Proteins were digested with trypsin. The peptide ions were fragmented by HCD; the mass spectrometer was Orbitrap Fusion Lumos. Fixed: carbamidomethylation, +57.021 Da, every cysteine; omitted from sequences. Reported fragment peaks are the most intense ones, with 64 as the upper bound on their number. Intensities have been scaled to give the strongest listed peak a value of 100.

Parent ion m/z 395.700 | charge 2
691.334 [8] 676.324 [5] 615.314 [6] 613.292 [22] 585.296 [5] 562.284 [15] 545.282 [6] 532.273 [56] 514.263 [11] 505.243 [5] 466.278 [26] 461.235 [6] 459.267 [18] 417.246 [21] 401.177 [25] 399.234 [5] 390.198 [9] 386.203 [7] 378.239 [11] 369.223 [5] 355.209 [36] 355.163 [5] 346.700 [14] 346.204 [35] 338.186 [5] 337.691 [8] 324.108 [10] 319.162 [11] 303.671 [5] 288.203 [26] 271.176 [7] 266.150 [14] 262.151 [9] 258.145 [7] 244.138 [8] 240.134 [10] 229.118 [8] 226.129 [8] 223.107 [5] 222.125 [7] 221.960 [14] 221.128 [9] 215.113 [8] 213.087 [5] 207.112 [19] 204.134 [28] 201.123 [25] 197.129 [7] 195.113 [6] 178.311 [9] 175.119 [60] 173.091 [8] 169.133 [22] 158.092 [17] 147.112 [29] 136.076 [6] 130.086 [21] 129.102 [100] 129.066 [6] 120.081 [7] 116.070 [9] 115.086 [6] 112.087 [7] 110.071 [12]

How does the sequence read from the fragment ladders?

A neutral mass of 789.385 Da follows from the precursor at m/z 395.700 with charge 2+.

The y series is read from the C-terminus and starts from water plus a proton (19.018):
y1 147.112: +128.094 = K
y2 204.134: +57.022 = G
y3 319.162: +115.028 = D
y4 390.198: +71.036 = A
y5 461.235: +71.037 = A
y6 562.284: +101.049 = T
Step from the final y ion to the whole peptide (MH+): 228.11 = a gap (could be D + L/I, or E + V, or M + P, in either order)

What the steps support is (228.11 Da)TAADGK; they leave the rest open.

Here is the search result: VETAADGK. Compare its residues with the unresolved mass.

228.11 = VE (calculated 228.111)
Whole peptide: calculated 789.387 Da, measured 789.385.

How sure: 99%
Explained peaks:
y1-H2O 129.102
y1-NH3 130.086
y1 147.112
a2 201.123
y2 204.134
b2 229.118
y3 319.162
y4 390.198
y5 461.235
y6 562.284